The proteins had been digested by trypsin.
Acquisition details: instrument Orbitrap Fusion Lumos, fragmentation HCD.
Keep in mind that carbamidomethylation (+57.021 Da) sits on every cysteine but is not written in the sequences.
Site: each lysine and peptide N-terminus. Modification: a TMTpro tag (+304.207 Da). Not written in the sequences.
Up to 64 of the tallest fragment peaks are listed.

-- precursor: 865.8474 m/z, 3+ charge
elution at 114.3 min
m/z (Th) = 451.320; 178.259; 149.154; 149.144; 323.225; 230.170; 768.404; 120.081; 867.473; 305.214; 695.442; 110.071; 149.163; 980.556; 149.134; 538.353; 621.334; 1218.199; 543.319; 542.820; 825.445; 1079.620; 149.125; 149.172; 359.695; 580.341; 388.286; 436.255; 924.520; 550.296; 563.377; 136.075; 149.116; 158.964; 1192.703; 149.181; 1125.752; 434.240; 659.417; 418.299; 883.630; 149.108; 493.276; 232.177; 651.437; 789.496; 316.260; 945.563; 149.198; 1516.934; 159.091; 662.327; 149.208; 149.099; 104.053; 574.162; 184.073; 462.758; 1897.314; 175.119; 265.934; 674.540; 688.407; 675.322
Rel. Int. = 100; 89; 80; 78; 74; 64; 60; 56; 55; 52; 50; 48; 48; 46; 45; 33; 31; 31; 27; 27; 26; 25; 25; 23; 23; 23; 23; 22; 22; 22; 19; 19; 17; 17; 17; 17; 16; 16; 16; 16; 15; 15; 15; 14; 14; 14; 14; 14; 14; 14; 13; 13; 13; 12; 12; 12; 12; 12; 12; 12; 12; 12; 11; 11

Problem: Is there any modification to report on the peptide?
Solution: The answer is no.

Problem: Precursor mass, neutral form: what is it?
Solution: Take the m/z, subtract 1.00728, multiply what remains by 3, and you get 2594.520 Da.

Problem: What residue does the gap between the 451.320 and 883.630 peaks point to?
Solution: The gap amounts to 432.310; the matching residue is lysine (K) with a TMTpro tag at residue mass 432.302.

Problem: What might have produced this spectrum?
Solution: MGGAFVLVLYDEIKK - probable

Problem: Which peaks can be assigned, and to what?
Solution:
Imm-M: 104.05
Imm-F: 120.08
Imm-Y: 136.08
cleaved tag: 305.21
b1: 436.26
y1: 451.32
b2: 493.28
b3: 550.30
y4++: 563.38
b4: 621.33
b5: 768.40
b6: 867.47
y2: 883.63
b7: 980.56
b8: 1079.62
y4: 1125.75
b9: 1192.70
y7: 1516.93

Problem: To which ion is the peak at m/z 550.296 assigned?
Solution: m/z 550.296, ion b3, the first 3 residues (MGG), charge 1+.